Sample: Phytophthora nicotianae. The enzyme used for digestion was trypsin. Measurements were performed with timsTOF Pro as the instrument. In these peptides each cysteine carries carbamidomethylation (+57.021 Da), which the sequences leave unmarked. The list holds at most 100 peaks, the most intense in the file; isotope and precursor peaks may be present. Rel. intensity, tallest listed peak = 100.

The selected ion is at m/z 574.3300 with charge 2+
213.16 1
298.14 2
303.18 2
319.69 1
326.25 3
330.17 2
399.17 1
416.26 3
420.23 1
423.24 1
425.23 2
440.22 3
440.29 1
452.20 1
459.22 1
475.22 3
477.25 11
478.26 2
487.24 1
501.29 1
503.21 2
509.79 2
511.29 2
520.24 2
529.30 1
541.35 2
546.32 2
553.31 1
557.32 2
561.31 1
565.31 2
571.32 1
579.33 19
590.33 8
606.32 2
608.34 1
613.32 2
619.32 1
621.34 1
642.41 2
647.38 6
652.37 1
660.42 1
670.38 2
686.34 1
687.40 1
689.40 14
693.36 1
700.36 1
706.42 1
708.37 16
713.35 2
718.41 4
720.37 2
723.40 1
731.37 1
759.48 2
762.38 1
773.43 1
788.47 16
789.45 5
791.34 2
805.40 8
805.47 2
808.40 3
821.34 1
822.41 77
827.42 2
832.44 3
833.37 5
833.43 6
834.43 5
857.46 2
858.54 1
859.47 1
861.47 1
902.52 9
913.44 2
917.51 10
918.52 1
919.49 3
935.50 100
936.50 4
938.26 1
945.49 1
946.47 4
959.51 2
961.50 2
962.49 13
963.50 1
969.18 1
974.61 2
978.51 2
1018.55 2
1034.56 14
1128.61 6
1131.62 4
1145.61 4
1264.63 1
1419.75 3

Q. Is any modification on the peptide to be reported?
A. No, none.

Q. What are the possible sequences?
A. LVINEYIQR (prob. 99%)

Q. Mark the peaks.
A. 213.16 is b2 | 303.18 is y2 | 326.25 is b3 | 416.26 is y3 | 440.29 is b4 | 520.24 is internal-INEY | 579.33 is y4 | 708.37 is y5 | 805.40 is y6-NH3 | 822.41 is y6 | 935.50 is y7 | 936.50 is y7 iso1 | 1034.56 is y8

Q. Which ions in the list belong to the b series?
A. b2, b3 and b4.

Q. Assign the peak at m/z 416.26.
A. Ion: y3. m/z: 416.26. Corresponds to the last 3 residues (IQR), charge 1+.